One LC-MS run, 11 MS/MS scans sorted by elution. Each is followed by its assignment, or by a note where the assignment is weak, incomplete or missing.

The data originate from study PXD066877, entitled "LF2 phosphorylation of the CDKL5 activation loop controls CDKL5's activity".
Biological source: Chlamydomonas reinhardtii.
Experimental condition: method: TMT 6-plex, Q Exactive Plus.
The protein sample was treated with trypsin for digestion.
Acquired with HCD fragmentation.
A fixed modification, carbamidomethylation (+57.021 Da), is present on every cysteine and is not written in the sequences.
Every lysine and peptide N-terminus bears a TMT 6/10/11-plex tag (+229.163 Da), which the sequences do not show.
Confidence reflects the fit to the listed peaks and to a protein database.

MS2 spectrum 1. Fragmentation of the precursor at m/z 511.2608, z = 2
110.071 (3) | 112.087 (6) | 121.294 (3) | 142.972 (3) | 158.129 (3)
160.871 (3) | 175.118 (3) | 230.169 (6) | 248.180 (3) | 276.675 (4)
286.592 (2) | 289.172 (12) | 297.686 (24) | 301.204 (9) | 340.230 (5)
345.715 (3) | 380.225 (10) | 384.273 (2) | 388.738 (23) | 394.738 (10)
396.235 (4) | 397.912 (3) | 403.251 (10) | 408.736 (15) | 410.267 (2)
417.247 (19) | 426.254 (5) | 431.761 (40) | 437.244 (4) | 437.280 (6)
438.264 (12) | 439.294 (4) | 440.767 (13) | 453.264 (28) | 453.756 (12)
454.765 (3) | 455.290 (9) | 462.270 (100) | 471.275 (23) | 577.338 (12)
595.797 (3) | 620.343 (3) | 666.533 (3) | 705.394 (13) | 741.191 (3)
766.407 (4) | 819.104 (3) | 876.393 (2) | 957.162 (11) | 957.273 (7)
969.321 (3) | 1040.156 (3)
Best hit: unidentified

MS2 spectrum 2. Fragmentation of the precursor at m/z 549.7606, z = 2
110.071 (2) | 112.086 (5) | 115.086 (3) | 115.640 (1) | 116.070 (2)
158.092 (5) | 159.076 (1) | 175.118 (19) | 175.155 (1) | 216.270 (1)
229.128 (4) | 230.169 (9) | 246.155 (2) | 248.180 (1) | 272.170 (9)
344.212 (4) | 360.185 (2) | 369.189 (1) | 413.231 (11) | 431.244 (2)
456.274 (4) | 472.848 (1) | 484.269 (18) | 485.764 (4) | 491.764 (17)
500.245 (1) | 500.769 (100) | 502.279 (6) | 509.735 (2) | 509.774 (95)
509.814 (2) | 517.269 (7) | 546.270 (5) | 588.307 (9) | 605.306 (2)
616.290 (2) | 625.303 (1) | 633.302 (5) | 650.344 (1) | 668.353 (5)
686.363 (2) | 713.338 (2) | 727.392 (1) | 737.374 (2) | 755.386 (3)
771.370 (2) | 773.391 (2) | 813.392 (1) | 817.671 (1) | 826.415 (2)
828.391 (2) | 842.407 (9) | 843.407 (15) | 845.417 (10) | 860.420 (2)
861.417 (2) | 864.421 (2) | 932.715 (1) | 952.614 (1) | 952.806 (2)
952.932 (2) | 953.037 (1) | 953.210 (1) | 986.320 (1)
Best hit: GGS(+79.97)APSSAR 85%; alternatively none of these 15%
Molecular formula: C38[13C]4H73N13[15N]O18P
Intensity explained: 46%
Protein match: Uncharacterized protein (CHLRE_03g159000v5, A0A2K3DW89)
Fragment matches: immonium R-NH3 112.09, y1-NH3+ 158.09, int SA 159.08, y1+ 175.12, y2-NH3+ 229.13, whole tag 230.17, y2+ 246.16, b2+ 344.21, b3-H3PO4+ 413.23, b4-H3PO4+ 484.27, y5-NH3+ 500.25, prec-H3PO4++ 500.77, y5+ 517.27, y6+ 588.31, b6-H3PO4+ 668.35, b7-H3PO4+ 755.39, b8-H3PO4+ 826.42

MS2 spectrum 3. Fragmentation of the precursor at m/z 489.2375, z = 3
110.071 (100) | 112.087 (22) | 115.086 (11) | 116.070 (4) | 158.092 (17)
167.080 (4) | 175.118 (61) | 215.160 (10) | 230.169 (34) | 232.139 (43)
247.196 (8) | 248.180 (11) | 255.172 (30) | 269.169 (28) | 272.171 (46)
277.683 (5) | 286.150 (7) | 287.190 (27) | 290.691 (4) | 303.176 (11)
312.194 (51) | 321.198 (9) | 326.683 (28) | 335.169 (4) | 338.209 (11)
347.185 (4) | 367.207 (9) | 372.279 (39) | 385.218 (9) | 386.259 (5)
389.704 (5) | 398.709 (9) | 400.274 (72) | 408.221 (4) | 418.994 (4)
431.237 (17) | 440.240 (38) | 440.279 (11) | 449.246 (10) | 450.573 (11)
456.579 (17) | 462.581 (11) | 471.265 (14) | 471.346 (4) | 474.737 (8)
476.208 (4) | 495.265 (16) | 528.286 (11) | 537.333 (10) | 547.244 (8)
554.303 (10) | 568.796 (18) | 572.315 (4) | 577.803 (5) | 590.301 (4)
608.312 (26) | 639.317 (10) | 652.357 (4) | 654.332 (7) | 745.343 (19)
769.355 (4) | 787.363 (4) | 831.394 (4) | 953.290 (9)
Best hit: RAPS(+79.97)PTAEDGR 75%; alternatively none of these 25%
Fragment matches: immonium R-NH3 112.09, y1-NH3+ 158.09, y1+ 175.12, whole tag 230.17, y2+ 232.14, b3-NH3++ 269.17, b3++ 277.68, b4-H3PO4++ 312.19, b2-NH3+ 440.28, prec-H3PO4+++ 456.58, y4+ 476.21, b3-NH3+ 537.33, y5+ 547.24, b9-H3PO4++ 568.80, y7+ 745.34

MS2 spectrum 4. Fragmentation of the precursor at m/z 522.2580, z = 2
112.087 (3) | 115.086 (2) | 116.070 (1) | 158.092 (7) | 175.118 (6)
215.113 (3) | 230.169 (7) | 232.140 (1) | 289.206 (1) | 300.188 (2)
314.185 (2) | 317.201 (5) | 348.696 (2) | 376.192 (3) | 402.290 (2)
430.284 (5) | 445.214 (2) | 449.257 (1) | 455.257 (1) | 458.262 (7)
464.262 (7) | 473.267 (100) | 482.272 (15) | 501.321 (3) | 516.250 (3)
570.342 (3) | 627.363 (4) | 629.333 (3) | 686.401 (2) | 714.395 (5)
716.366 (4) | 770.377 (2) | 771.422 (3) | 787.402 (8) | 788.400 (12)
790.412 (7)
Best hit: SLAS(+79.97)GSGR 75%; alternatively none of these 25%
Fragment matches: immonium R-NH3 112.09, y1-NH3+ 158.09, y1+ 175.12, y2-NH3+ 215.11, whole tag 230.17, y2+ 232.14, a1+ 289.21, b1+ 317.20, y4+ 376.19, a2+ 402.29, b2+ 430.28, y5-H3PO4+ 445.21, prec-H3PO4++ 473.27, b3+ 501.32, y6-H3PO4+ 516.25, b4-H3PO4+ 570.34, b5-H3PO4+ 627.36, y7-H3PO4+ 629.33, b6-H3PO4+ 714.40, b7-H3PO4+ 771.42

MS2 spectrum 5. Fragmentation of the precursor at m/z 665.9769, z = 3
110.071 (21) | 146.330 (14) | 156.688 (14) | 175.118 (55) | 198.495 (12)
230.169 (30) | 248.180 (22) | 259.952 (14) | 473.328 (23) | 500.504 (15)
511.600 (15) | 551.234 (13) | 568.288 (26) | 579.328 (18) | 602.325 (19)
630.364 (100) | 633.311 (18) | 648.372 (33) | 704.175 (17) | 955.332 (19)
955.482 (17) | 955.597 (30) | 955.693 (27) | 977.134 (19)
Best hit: unknown

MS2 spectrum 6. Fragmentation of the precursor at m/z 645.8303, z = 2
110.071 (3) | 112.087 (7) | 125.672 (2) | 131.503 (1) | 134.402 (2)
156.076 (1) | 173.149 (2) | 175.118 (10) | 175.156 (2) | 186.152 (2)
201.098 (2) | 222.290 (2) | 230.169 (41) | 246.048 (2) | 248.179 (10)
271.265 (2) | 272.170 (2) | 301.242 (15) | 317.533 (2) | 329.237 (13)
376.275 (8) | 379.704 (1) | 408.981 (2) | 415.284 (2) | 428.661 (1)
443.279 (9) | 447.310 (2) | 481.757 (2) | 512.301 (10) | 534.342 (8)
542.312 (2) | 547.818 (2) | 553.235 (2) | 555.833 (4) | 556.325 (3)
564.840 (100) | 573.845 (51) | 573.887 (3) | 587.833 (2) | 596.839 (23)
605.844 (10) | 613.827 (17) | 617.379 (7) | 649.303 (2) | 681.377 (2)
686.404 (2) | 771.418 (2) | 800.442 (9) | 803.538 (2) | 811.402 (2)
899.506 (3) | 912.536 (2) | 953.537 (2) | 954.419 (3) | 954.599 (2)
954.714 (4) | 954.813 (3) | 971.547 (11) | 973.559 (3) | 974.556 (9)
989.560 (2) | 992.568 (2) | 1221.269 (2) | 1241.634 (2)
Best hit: VNS(+79.97)M(+15.99)SAK 90%
Molecular formula: C45[13C]8H94N11[15N]2O19PS
Intensity explained: 34%
Protein match: Carbonic anhydrase (Cah6, Q6S7R9)
Fragment matches: whole tag 230.17, a1+ 301.24, b1+ 329.24, y1+ 376.28, a2+ 415.28, b2+ 443.28, y2+ 447.31, b3-H3PO4+ 512.30, y3+ 534.34, prec-H3PO4++ 596.84, prec-CH4SO++ 613.83, y4-CH4SO+ 617.38, y4+ 681.38

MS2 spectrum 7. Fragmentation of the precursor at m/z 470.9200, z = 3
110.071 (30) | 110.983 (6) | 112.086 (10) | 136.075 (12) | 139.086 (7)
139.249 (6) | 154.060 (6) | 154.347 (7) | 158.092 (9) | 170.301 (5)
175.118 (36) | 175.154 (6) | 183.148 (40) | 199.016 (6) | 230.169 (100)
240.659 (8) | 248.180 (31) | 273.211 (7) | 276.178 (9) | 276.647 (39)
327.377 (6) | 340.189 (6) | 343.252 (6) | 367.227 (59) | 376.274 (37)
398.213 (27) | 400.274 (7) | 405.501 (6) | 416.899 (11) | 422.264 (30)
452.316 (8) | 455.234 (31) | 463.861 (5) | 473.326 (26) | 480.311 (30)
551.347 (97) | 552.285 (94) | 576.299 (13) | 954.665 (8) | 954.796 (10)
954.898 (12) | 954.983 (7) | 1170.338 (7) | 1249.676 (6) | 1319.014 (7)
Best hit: HLAPIPGPGS(+79.97)R 90%
Molecular formula: C57[13C]4H101N17[15N]O18P
Intensity explained: 63%
Protein match: Uncharacterized protein (CHLRE_02g097227v5, A0A2K3E239)
Fragment matches: immonium H 110.07, immonium R-NH3 112.09, y1-NH3+ 158.09, y1+ 175.12, whole tag 230.17, b2++ 240.66, b3++ 276.18, y6-H3PO4++ 276.65, b1+ 367.23, y4-H3PO4+ 398.21, a2+ 452.32, y5-H3PO4+ 455.23, b2+ 480.31, b3+ 551.35, y6-H3PO4+ 552.29

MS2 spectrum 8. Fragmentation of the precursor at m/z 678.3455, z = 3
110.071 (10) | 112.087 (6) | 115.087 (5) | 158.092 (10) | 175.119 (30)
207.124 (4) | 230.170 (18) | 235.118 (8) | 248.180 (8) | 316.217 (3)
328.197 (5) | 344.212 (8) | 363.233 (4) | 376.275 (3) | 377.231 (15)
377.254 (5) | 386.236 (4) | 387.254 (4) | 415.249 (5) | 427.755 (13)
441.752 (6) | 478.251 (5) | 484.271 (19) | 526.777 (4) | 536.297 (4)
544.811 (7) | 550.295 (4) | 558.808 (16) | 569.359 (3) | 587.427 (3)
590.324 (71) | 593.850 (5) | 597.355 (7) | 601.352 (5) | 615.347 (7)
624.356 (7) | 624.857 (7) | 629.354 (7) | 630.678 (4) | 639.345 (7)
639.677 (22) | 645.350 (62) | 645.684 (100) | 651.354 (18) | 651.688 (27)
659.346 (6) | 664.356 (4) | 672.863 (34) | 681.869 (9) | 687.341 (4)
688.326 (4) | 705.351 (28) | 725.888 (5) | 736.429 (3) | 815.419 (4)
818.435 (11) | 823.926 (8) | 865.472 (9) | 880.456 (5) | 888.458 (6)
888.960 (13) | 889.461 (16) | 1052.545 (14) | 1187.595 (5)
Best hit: unidentified

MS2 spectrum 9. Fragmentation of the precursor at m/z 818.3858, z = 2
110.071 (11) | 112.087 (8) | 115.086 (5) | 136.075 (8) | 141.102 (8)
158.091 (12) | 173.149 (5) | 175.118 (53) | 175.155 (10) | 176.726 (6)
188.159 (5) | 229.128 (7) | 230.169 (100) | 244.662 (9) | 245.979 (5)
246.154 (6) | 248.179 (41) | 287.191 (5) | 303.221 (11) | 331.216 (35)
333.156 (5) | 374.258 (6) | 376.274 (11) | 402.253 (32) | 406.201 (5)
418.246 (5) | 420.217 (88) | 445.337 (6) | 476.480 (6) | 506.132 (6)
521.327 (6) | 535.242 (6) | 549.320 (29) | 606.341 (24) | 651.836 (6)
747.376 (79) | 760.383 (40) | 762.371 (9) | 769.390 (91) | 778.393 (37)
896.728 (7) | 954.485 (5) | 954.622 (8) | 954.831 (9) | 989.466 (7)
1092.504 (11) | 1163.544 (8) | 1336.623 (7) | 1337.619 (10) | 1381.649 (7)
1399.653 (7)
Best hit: TAFGTS(+79.97)GAVDSSAR 55%; alternatively TAFGT(+79.97)SGAVDSSAR 35%
Protein match: SAM domain-containing protein (CHLRE_01g004550v5, A0A2K3E531)
Fragment matches (top candidate): immonium R-NH3 112.09, y1-NH3+ 158.09, y1+ 175.12, y2-NH3+ 229.13, whole tag 230.17, y2+ 246.15, a1+ 303.22, b1+ 331.22, a2+ 374.26, b2+ 402.25, y4+ 420.22, a3+ 521.33, y5+ 535.24, b3+ 549.32, b4+ 606.34, y8+ 762.37, prec-H3PO4++ 769.39, y11-H3PO4+ 989.47

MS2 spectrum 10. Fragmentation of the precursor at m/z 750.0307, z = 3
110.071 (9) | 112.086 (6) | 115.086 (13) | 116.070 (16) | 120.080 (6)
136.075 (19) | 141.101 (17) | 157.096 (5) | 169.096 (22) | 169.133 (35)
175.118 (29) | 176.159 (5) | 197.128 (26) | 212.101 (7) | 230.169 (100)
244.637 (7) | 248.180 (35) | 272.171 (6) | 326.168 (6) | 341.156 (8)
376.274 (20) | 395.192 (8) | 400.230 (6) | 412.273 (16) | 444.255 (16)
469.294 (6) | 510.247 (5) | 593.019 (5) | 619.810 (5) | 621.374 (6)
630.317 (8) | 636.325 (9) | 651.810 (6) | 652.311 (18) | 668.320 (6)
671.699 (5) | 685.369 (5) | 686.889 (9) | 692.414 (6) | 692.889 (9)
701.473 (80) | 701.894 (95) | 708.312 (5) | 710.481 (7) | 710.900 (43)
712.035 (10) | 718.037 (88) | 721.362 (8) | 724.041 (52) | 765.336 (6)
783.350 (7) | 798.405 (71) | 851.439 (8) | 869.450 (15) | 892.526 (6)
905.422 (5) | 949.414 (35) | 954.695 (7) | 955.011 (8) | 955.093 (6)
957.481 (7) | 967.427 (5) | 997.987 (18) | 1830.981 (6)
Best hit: VT(+79.97)ESGPSPVESAPAGETPAR 90%
Molecular formula: C89[13C]4H152N24[15N]O37P
Intensity explained: 30%
Protein match: Uncharacterized protein (CHLRE_12g486208v5, A0A2K3D2E8)
Fragment matches: immonium R-NH3 112.09, y1+ 175.12, whole tag 230.17, int PVE 326.17, b2-H3PO4+ 412.27, y4+ 444.26, b2+ 510.25, y6+ 630.32, b5-H3PO4+ 685.37, b4-H2O+ 708.31, b5-H2O+ 765.34, b5+ 783.35, y8+ 798.41, y9-H2O+ 851.44, y9+ 869.45, b7-H2O+ 949.41, b7+ 967.43

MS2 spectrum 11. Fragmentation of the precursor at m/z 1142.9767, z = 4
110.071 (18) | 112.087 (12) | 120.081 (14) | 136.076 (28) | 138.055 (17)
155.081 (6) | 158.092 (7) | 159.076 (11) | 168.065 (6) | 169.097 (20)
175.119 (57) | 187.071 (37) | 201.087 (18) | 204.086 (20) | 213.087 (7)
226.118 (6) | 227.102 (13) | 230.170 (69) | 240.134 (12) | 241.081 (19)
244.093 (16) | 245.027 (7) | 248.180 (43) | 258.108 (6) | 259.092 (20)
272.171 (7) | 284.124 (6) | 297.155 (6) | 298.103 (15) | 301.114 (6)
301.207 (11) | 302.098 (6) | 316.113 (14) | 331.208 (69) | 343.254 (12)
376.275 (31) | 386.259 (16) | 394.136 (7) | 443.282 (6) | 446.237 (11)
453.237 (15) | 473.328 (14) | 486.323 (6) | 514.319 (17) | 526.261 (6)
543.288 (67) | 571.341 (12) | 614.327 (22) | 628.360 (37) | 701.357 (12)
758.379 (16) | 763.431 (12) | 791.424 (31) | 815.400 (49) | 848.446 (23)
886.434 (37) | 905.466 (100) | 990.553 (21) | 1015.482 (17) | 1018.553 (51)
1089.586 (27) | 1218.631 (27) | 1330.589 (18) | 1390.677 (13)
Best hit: none found